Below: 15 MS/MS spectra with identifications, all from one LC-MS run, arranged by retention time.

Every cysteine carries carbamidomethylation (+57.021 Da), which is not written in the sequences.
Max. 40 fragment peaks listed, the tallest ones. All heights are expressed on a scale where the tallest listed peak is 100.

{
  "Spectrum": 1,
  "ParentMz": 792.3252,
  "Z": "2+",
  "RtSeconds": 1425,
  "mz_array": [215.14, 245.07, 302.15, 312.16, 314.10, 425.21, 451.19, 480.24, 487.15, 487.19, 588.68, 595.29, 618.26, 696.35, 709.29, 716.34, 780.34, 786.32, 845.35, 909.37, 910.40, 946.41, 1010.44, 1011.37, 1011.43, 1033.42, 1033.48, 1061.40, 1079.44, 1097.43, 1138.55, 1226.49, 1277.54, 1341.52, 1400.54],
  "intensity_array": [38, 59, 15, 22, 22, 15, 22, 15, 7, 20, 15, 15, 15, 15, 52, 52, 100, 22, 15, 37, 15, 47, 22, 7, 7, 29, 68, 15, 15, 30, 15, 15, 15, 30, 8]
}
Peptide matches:
* ELDESTEANDAM(ox)SR: 90%
Share of listed intensity explained: 36%
Backbone bonds with an ion: 6 of 13
Explained peaks:
y(7)+: 780.34
y(6)+: 709.29
a(2)+: 215.14
y(8)+: 909.37
y(12)+: 1341.52
b(7)-H2O+: 786.32
y(9)+: 1010.44
y(10)-H2O+: 1079.44
y(11)+: 1226.49

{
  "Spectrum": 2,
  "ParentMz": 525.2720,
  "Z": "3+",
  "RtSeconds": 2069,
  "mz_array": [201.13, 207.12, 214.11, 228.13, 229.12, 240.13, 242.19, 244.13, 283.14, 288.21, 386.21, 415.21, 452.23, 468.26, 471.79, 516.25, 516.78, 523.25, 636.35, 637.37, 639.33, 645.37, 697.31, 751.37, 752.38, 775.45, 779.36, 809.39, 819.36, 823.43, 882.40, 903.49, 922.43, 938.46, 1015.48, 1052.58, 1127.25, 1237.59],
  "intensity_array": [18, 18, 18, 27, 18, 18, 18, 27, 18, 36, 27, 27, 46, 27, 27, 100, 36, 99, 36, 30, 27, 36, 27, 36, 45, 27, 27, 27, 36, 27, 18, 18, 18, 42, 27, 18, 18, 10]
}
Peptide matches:
* IKPNAGNGADLANYR: 90%
Share of listed intensity explained: 18%
Backbone bonds with an ion: 4 of 14
Explained peaks:
y(3)+: 452.23
b(10)+: 938.46
y(5)+: 636.35
y(6)+: 751.37
b(9)+: 823.43
b(2)+: 242.19

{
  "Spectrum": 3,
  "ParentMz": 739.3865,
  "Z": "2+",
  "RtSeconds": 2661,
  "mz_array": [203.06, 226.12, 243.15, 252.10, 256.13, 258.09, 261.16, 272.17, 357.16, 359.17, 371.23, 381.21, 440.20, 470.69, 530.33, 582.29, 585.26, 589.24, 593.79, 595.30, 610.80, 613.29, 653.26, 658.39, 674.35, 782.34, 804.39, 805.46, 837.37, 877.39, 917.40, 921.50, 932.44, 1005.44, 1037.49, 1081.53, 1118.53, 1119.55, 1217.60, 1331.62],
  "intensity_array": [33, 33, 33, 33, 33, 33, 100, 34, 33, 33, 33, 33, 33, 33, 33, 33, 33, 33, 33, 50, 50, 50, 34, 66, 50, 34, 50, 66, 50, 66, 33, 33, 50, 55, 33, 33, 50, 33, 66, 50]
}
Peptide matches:
* GSLGDKDFQGLVNK: 90%
Share of listed intensity explained: 22%
Backbone bonds with an ion: 5 of 13
Explained peaks:
y(2)+: 261.16
y(6)+: 658.39
y(7)+: 805.46
b(12)+: 1217.60
b(11)+: 1118.53
y(5)+: 530.33

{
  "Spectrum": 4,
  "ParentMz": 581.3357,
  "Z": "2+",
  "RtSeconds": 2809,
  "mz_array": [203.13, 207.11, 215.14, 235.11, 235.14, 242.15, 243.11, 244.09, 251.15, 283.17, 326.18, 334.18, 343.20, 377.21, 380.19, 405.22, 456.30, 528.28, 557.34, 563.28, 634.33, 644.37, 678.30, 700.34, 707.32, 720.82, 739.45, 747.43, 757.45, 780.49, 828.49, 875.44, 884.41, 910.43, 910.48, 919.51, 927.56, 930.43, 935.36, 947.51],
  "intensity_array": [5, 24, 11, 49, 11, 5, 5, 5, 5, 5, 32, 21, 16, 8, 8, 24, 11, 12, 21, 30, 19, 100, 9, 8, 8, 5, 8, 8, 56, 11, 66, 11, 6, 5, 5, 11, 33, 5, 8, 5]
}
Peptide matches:
* AYVAISTIPAR: 99%
Share of listed intensity explained: 66%
Backbone bonds with an ion: 7 of 10
Explained peaks:
y(6)+: 644.37
y(8)+: 828.49
y(7)+: 757.45
b(2)+: 235.11
y(9)+: 927.56
y(3)-NH3+: 326.18
a(2)+: 207.11
b(4)+: 405.22
b(3)+: 334.18
y(5)+: 557.34
y(3)+: 343.20
y(4)+: 456.30
y(7)-H2O+: 739.45

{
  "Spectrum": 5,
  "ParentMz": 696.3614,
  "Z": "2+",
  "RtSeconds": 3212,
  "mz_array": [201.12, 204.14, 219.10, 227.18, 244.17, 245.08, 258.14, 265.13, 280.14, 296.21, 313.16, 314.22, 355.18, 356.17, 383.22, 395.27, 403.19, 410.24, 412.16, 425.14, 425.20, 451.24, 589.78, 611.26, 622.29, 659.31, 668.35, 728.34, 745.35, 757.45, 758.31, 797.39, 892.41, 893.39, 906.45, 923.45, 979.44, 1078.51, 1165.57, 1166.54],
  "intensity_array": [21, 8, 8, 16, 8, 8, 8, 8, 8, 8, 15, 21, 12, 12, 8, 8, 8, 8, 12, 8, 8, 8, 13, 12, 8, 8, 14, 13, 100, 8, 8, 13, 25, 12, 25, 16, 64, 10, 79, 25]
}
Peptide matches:
* IISVSFPSGAEER: 90%
Share of listed intensity explained: 47%
Backbone bonds with an ion: 5 of 12
Explained peaks:
y(7)+: 745.35
y(11)+: 1165.57
y(9)+: 979.44
y(8)+: 892.41
int(IS): 201.12
b(2)+: 227.18
y(10)+: 1078.51
b(4)-H2O+: 395.27

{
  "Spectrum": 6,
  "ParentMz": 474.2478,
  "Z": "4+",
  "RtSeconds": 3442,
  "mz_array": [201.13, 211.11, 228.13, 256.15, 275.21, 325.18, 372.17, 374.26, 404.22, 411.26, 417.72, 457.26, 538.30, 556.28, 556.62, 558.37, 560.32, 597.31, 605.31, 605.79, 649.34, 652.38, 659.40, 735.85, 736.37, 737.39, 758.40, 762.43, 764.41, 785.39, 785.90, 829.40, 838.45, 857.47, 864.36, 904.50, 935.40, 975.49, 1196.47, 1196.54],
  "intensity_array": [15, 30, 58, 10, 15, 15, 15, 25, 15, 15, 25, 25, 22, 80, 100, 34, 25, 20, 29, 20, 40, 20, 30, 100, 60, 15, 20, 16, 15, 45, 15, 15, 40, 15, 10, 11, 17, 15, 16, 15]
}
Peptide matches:
* INPVGGFAYHWDYVKK: 99%
Share of listed intensity explained: 42%
Backbone bonds with an ion: 9 of 15
From protein: Cytochrome c oxidase subunit 4 (LOC110535290, A0A8C7VWB7)
Explained peaks:
y(12)++: 735.85
y(14)+++: 556.28
b(2)+: 228.13
y(13)++: 785.39
y(6)+: 838.45
b(2)-NH3+: 211.11
y(9)++: 605.31
b(6)+: 538.30
y(5)+: 652.38
y(2)+: 275.21
b(3)+: 325.18
y(7)+: 975.49

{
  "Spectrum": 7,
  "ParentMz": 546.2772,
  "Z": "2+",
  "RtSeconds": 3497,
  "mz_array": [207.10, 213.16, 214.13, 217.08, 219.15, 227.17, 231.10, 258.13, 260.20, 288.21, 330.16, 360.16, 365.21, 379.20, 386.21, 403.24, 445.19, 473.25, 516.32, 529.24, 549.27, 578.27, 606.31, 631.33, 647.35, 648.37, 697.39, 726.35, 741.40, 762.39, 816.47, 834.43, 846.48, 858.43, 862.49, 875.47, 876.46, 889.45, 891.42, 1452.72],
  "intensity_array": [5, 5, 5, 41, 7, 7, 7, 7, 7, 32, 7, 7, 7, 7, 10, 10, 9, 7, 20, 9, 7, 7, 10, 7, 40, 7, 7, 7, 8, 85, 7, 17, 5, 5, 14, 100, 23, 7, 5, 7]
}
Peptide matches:
* SEIDMLDIR: 99%
Share of listed intensity explained: 61%
Backbone bonds with an ion: 6 of 8
Explained peaks:
y(7)+: 875.47
y(6)+: 762.39
b(2)+: 217.08
y(5)+: 647.35
y(2)+: 288.21
y(4)+: 516.32
y(3)+: 403.24
b(4)+: 445.19
b(3)+: 330.16
int(IDM): 360.16
int(IDML): 473.25
y(7)-NH3+: 858.43

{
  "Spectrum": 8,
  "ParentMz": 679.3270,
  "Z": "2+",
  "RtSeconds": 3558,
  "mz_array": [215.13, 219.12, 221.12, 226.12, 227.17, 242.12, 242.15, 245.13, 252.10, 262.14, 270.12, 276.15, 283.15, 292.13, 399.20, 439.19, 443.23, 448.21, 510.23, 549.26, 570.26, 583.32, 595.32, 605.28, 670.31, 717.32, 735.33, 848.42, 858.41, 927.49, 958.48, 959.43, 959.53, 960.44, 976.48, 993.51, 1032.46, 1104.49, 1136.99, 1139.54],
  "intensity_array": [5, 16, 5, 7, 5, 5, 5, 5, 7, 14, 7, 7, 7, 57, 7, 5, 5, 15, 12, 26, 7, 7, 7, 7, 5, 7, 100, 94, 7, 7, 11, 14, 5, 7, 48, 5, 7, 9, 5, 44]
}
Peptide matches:
* AFYQIGETWDK: 99%
Share of listed intensity explained: 70%
Backbone bonds with an ion: 7 of 10
Explained peaks:
y(6)+: 735.33
y(7)+: 848.42
int(YQ): 292.13
y(8)+: 976.48
y(9)+: 1139.54
y(4)+: 549.26
y(3)+: 448.21
y(2)+: 262.14
b(4)+: 510.23
y(8)-H2O+: 958.48
y(6)-H2O+: 717.32
precursor-H2O++: 670.31

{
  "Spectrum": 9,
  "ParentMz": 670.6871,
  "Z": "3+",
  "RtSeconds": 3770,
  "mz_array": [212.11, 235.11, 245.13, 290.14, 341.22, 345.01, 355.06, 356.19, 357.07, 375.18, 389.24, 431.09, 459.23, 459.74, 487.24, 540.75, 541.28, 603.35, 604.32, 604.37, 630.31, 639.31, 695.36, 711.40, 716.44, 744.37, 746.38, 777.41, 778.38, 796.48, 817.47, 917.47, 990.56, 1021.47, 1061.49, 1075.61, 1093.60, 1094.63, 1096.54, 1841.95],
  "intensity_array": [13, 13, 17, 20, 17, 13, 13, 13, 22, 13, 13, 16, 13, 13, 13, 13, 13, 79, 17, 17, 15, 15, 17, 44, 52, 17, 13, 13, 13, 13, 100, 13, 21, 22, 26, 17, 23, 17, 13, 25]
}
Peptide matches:
* APFAAHGHGAYLTLSILDR: 90%
Share of listed intensity explained: 42%
Backbone bonds with an ion: 7 of 18
Explained peaks:
y(7)+: 817.47
y(5)+: 603.35
y(6)+: 716.44
y(17)+: 1841.95
y(9)+: 1093.60
y(2)+: 290.14
b(14)-H2O++: 695.36
y(9)-H2O+: 1075.61
b(10)++: 459.23
b(11)++: 540.75

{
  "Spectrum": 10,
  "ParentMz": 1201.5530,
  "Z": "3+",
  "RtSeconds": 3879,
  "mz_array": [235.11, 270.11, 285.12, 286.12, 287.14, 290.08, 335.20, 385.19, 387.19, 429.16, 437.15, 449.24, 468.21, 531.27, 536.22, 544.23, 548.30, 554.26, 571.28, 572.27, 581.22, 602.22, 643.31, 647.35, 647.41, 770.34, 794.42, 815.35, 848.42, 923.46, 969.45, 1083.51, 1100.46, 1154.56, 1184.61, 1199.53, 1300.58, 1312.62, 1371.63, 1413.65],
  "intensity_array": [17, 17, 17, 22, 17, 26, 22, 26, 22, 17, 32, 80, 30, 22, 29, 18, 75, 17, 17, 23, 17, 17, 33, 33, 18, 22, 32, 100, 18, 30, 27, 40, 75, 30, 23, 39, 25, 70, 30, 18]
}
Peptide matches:
* VGETGQAGDPGMVTAYGAGLEGGNTGTACEFVVNTSK: 90%
Share of listed intensity explained: 68%
Backbone bonds with an ion: 15 of 36
From protein: Filamin A (flna, A0A8C7P4Z3)
Explained peaks:
b(9)+: 815.35
y(4)+: 449.24
b(12)+: 1100.46
y(5)+: 548.30
y(12)+: 1312.62
y(9)+: 1083.51
b(13)+: 1199.53
b(7)+: 643.31
int(CEF): 437.15
y(10)+: 1154.56
b(15)+: 1371.63
int(CEFV): 536.22
int(CE): 290.08
b(14)+: 1300.58
b(6)+: 572.27
y(5)-NH3+: 531.27
y(3)+: 335.20
b(4)+: 387.19
y(13)+: 1413.65
b(6)-H2O+: 554.26
int(AY): 235.11
int(GDP): 270.11

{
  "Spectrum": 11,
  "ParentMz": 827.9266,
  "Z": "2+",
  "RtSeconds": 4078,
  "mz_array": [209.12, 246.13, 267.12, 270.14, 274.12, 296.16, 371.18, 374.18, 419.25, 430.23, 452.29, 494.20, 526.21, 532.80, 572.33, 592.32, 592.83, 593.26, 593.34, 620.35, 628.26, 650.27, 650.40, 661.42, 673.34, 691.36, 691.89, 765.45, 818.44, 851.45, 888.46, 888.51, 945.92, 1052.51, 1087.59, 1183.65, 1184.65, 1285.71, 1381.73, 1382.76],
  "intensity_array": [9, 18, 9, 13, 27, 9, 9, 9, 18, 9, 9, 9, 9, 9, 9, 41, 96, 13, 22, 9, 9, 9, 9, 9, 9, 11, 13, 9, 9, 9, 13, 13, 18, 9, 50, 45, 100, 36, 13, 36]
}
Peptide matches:
* SWPTPPTALIEASER: 90%
Share of listed intensity explained: 23%
Backbone bonds with an ion: 4 of 14
Explained peaks:
y(11)+: 1183.65
y(11)++: 592.32
b(2)+: 274.12
int(PTA): 270.14
y(13)+: 1381.73
y(8)+: 888.46
y(13)++: 691.36
int(PTP): 296.16
b(3)+: 371.18

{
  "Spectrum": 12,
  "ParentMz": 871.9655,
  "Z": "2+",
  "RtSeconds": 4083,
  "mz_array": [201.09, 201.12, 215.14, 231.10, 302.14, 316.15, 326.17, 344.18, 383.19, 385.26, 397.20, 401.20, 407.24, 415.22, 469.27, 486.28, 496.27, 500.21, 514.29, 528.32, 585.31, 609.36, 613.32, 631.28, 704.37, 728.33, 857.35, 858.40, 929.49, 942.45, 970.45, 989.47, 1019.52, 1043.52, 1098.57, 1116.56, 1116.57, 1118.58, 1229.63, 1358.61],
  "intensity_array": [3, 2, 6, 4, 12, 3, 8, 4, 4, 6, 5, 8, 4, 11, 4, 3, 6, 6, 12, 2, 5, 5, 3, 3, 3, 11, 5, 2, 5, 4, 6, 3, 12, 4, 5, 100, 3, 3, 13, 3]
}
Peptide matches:
* LTEAVIPPSMSLDELK: 90%
Share of listed intensity explained: 71%
Backbone bonds with an ion: 7 of 15
Explained peaks:
y(10)+: 1116.56
y(11)+: 1229.63
b(5)+: 514.29
y(9)+: 1019.52
int(TEA): 302.14
b(4)+: 415.22
int(TEAV): 401.20
b(3)-H2O+: 326.17
b(2)+: 215.14
b(5)-H2O+: 496.27
int(PPSMS): 500.21
y(10)-H2O+: 1098.57
b(6)-H2O+: 609.36
b(3)+: 344.18
int(TE): 231.10
y(6)+: 704.37
int(EA): 201.09
int(PSMSLD): 631.28

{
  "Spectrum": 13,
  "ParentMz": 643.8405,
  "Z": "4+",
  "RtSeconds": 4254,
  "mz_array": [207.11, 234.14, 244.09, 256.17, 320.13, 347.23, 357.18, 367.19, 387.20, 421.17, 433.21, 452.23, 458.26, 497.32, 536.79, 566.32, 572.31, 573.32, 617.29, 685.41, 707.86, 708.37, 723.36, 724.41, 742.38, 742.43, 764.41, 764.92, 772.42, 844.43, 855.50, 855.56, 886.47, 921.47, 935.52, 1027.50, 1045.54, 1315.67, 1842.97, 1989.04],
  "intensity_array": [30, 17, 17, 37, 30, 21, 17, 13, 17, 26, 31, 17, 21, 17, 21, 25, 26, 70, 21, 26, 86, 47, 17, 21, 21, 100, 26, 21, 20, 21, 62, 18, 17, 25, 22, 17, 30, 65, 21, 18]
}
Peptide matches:
* IAALQSFADQLVGADHYAKPEISK: 99%
Share of listed intensity explained: 48%
Backbone bonds with an ion: 12 of 23
Explained peaks:
y(13)++: 707.86
y(5)+: 573.32
y(12)+: 1315.67
b(3)+: 256.17
b(10)+: 1045.54
int(SFAD): 421.17
y(14)++: 764.41
b(6)-H2O+: 566.32
y(17)++: 921.47
y(8)+: 935.52
y(3)+: 347.23
y(4)-H2O+: 458.26
y(9)++: 536.79
y(18)+: 1989.04
y(2)+: 234.14
int(DQL): 357.18
b(5)+: 497.32
b(10)-H2O+: 1027.50

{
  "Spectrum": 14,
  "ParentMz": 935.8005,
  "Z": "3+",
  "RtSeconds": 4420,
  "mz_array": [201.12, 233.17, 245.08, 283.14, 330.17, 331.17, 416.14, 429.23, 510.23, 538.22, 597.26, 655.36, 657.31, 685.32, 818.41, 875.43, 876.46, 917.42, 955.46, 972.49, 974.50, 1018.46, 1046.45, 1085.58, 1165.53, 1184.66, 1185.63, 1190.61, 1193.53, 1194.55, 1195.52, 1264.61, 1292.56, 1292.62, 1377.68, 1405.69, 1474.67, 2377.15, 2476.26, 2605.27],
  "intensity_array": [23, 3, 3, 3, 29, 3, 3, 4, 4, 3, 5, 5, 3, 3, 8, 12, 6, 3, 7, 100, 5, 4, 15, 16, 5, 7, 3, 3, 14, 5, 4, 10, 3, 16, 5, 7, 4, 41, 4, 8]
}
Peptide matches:
* SLEVPGQYREEGEFVIPGYGYFIR: 90%
Share of listed intensity explained: 66%
Backbone bonds with an ion: 10 of 23
From protein: Dermatopontin (dpt, A0A8K9VFL0)
Explained peaks:
y(8)+: 972.49
y(20)+: 2377.15
b(3)+: 330.17
b(2)+: 201.12
y(9)+: 1085.58
y(7)+: 875.43
y(6)+: 818.41
y(22)+: 2605.27
y(8)-NH3+: 955.46
y(10)+: 1184.66
y(5)+: 655.36
b(4)+: 429.23
b(13)+: 1474.67
y(21)+: 2476.26
int(PGQ): 283.14

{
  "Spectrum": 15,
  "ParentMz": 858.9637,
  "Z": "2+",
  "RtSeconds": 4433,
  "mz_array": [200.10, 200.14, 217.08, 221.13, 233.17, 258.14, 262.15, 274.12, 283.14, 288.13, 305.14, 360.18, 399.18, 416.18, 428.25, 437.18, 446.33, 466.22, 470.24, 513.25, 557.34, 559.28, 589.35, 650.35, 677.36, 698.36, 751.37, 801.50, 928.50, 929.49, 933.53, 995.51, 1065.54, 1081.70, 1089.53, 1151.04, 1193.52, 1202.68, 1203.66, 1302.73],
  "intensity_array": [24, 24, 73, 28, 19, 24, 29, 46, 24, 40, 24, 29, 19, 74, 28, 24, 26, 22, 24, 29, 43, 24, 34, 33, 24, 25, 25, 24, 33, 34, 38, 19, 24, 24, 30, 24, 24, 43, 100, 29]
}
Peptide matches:
* SEAQVNGVMVLTLLDK: 90%
Share of listed intensity explained: 19%
Backbone bonds with an ion: 5 of 15
Explained peaks:
b(4)+: 416.18
b(2)+: 217.08
y(11)+: 1202.68
y(5)+: 589.35
y(7)+: 801.50

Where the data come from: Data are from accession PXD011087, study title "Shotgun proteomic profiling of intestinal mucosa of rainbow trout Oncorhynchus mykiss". Source species: Oncorhynchus mykiss. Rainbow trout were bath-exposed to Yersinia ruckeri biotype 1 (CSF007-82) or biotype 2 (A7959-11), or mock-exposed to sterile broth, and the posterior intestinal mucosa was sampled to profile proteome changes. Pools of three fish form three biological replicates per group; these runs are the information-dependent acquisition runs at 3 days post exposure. Posterior intestinal mucosa scraped, pooled from 3 fish, lysed in urea/thiourea/CHAPS buffer, FASP digestion with trypsin/Lys-C, iRT peptides spiked; microflow C18 LC on TripleTOF 5600+, information-dependent acquisition (Top-40) for library, SWATH for quantification. Sample details: material: posterior intestinal mucosa; treatment: mock exposure (sterile tryptic soya broth); time: 3 days post exposure; extract: FASP tryptic digest. Proteolysis: trypsin. Run on TripleTOF 5600.